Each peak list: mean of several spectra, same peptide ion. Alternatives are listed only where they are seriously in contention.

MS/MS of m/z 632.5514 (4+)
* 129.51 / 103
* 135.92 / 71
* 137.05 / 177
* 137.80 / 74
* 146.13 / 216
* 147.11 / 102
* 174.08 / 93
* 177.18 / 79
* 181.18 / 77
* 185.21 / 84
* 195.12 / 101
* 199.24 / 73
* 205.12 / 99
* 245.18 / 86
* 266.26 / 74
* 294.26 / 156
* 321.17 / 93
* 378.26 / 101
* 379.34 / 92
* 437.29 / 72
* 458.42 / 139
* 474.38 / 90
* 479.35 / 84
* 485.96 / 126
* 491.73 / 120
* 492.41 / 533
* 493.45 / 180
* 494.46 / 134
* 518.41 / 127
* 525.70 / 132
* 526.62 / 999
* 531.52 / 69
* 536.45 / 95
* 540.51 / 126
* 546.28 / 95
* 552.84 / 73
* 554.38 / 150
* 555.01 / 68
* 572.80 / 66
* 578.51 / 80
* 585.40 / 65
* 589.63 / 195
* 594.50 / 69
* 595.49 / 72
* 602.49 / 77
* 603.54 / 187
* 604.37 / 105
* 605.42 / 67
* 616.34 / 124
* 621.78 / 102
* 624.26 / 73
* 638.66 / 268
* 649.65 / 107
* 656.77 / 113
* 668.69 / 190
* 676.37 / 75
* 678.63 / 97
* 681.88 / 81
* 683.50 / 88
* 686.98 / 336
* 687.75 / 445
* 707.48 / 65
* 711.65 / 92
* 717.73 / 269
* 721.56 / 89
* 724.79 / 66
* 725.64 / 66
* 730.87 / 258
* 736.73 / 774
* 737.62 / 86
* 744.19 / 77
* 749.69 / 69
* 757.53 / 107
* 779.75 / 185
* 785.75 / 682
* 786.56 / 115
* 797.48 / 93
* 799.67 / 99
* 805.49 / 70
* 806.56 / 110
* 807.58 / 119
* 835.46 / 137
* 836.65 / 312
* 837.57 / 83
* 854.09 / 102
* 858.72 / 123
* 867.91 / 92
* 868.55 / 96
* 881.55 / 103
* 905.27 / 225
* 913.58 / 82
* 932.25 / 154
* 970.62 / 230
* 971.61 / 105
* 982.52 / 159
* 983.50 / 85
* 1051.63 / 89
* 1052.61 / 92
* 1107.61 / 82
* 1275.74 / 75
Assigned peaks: 294.26 -> y2, 492.41 -> y4, 757.53 -> y6, 913.58 -> y8, 970.62 -> y9, 485.96 -> y9++, 1107.61 -> y10, 1275.74 -> y12, 638.66 -> y12++, 686.98 -> y13++, 744.19 -> y14++, 905.27 -> y17++, 649.65 -> y18+++, 668.69 -> y19+++, 717.73 -> y20+++, 736.73 -> y21+++, 785.75 -> y22+++, 174.08 -> b1, 321.17 -> b2, 378.26 -> b3, 578.51 -> b10++, 602.49 -> y5-H2O, 146.13 -> a1, 474.38 -> y4-H2O or b13+++, 554.38 -> y10++ or a5, 779.75 -> b14++ or y22-H2O+++, 836.65 -> y16++ or b16++, 493.45 -> y4 M+1, 971.61 -> y9 M+1
Matches: {"[Acetyl]-MFGFGHHGQNPPAHGGVHQPTFK": "99%"}
Modifications: acetylation on the N-terminus
Calculated monoisotopic mass: 2526.1764 Da
Share of listed intensity explained: 42%
Bonds covered: 15 of 22

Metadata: organism=Zea mays. Spectra were acquired by HCD fragmentation. Expect fragment mass errors of up to 0.5 m/z.